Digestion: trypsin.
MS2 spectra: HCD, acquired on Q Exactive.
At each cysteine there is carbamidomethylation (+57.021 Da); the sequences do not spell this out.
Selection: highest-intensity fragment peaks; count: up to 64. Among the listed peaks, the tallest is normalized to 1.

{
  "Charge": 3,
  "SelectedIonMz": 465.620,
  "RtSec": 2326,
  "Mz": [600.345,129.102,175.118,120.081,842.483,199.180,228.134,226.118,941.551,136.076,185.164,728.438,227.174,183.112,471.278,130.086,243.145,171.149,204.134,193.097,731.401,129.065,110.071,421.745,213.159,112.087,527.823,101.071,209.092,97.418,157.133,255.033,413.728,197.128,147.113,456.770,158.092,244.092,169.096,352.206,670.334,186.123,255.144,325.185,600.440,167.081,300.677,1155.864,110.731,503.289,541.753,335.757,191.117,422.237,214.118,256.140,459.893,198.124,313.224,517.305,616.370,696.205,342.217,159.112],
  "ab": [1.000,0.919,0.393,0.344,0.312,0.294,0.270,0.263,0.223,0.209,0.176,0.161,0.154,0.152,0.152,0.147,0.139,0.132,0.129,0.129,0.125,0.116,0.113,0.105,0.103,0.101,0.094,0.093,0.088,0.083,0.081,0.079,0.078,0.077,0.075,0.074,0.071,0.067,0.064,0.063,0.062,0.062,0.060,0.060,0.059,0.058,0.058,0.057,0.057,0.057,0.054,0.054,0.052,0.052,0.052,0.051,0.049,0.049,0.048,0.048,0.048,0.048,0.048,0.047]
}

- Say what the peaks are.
  175.118 (y1); 503.289 (y4); 600.345 (y5); 300.677 (y5^2); 728.438 (y6); 842.483 (y7); 421.745 (y7^2); 941.551 (y8); 471.278 (y8^2); 527.823 (y9^2); 129.065 (b2); 228.134 (b3); 158.092 (y1-NH3); 243.145 (y4-H2O^2); 101.071 (a2); 112.087 (imm R-NH3)

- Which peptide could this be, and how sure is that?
  AGVLIVNKPQSLR - 99%

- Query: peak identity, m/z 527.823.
  The peak at m/z 527.823 belongs to y9^2, i.e. the last 9 residues (IVNKPQSLR), charge 2+.

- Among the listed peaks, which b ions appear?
  b2 and b3.

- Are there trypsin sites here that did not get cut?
  None were missed.